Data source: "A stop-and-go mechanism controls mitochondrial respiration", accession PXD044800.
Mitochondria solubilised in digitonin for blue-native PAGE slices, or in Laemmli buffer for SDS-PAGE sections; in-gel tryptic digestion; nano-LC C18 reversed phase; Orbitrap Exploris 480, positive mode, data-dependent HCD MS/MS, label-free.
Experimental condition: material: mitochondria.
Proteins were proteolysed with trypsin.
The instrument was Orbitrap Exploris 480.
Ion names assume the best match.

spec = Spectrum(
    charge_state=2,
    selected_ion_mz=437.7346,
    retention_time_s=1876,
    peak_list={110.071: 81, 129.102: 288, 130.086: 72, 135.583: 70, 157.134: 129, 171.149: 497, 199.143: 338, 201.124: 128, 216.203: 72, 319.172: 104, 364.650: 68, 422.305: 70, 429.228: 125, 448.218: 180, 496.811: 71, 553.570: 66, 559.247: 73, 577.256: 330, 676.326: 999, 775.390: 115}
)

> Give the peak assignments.
y3 at 319.172, y4 at 448.218, y5 at 577.256, y6 at 676.326, y7 at 775.390, b2 at 199.143, y5-H2O at 559.247, a2 at 171.149, precursor-NH3²⁺ at 429.228

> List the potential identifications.
VVVEEGSR (99%)